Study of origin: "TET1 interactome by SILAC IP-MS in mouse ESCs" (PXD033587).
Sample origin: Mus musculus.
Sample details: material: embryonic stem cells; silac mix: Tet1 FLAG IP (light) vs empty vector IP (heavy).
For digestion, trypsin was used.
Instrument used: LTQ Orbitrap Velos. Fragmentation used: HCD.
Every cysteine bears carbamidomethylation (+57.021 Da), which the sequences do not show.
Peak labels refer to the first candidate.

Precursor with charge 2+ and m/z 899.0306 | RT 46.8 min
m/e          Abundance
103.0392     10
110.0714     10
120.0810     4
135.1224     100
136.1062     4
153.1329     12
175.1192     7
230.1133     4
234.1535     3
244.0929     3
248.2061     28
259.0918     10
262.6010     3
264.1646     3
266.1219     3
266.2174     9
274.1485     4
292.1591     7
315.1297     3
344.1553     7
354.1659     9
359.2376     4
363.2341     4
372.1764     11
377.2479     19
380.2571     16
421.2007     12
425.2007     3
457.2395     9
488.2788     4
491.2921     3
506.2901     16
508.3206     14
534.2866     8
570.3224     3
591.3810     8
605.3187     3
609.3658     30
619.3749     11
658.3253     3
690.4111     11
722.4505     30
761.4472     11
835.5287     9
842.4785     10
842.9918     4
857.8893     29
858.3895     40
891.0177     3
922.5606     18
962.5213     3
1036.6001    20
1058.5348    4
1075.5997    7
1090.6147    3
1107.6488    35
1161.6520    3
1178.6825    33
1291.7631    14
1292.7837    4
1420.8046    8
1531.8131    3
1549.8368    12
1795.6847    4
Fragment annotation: 135.12 = y1-H2O; 1107.65 = y10; 1178.68 = y11; 609.37 = y5; 722.45 = y6; 248.21 = b2; 1036.60 = y9; 377.25 = b3; 922.56 = y8; 380.26 = y3; 506.29 = b4; 1291.76 = y12; 508.32 = y4; 1549.84 = y14; 153.13 = y1; 761.45 = b7; 619.37 = b5; 372.18 = internal EEL; 690.41 = b6; 842.48 = y15²⁺; 259.09 = internal EE; 457.24 = internal LTQN; 354.17 = internal EEL-H2O; 835.53 = y7; 266.22 = y2; 591.38 = a5; 1420.80 = y13; 344.16 = internal TQN; 1075.60 = b10; 359.24 = b3-H2O; 488.28 = b4-H2O; 230.11 = internal TQ; 363.23 = y3-NH3; 136.11 = y1-NH3; 962.52 = b9; 491.29 = y4-NH3; 1531.81 = b14; 1161.65 = y11-NH3; 1090.61 = y10-NH3; 264.16 = internal K(+6)E
Ranked matches: {"LK(+6)EELAANSILTQNLK(+6)": "99%"}
Modifications: a heavy SILAC label on K2 and a heavy SILAC label on K16 | Molecular formula: C66[13C]12H137N21O26 | Calculated monoisotopic mass: 1796.0446 Da | Explained intensity: 76% | Source protein: Kinesin-like protein KIF20B (Kif20b, Q80WE4) | Residues: 1213-1228 | Protein's organism: Mus musculus | Neutral mass: 1796.047 Da